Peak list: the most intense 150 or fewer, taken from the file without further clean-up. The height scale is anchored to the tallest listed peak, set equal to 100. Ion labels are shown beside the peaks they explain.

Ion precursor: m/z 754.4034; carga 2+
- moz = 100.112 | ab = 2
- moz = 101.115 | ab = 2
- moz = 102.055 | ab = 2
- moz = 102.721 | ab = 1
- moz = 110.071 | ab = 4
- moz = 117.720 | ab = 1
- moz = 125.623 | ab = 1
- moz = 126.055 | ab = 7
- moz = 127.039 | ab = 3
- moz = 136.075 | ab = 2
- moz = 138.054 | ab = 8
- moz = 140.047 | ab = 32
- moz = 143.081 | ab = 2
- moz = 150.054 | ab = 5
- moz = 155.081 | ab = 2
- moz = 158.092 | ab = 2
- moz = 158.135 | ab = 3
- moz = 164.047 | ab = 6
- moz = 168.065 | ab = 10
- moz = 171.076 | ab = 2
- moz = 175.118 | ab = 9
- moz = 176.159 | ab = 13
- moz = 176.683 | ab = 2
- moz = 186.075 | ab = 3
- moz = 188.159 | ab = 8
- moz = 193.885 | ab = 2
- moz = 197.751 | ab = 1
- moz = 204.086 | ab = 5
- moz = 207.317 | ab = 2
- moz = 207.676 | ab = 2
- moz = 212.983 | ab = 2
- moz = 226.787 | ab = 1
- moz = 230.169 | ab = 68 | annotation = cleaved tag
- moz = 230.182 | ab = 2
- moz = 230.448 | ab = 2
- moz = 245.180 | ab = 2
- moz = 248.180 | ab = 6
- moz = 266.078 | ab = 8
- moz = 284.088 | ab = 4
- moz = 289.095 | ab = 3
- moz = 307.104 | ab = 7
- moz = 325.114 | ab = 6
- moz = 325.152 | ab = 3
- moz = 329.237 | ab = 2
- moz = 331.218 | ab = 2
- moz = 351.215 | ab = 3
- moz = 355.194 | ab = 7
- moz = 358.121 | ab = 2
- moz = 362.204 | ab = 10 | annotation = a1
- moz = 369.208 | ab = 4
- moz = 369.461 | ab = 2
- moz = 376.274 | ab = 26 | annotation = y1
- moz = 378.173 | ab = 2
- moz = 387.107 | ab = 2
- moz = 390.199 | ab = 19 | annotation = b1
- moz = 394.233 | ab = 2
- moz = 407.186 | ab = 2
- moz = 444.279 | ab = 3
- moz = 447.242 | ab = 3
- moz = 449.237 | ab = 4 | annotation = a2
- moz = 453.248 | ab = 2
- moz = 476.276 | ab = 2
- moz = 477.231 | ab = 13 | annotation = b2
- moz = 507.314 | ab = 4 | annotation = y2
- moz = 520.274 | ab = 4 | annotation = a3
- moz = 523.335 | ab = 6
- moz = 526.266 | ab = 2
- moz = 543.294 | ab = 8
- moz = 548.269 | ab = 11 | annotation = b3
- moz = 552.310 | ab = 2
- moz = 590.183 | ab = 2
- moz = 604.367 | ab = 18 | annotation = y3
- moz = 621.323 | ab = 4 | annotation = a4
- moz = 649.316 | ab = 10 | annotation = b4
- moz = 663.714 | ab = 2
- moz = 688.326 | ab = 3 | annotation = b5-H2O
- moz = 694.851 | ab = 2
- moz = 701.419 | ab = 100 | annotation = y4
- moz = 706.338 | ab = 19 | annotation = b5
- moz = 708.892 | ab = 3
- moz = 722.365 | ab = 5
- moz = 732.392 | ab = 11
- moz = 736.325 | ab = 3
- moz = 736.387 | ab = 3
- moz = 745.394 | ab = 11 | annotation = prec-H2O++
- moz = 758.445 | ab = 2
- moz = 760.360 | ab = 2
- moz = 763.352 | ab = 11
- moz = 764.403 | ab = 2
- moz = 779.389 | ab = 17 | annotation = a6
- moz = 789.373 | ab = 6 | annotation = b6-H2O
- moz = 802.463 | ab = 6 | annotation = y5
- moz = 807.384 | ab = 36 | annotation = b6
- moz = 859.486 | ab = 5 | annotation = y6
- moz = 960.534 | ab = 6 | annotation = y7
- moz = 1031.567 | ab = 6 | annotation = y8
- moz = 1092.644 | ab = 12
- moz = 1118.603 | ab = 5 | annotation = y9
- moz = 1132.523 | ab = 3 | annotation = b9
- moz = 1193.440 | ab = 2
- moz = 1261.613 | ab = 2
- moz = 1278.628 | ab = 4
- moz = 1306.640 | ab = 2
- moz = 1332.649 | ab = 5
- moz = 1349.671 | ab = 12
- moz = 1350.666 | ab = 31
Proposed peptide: (tmt)-C(cam)SATGTPPMK(tmt) (confident)
PTMs: a TMT 6/10/11-plex tag on the N-terminus, carbamidomethylation on C1 and a TMT 6/10/11-plex tag on K10
Formula: C58[13C]8H112N14[15N]2O19S2
Explained intensity: 53%
Source protein: Muscle, skeletal, receptor tyrosine kinase-like protein (A0A1C9KCX0)
Location: 77-86
Species: Nematostella vectensis
Precursor neutral mass: 1506.792 Da
Residues the ladder does not order: none

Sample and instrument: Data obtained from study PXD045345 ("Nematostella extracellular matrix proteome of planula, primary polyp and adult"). The material is from Nematostella vectensis. Sample conditions: material: decellularized mesoglea (extracellular matrix). The protease used was trypsin. Recorded on Q Exactive.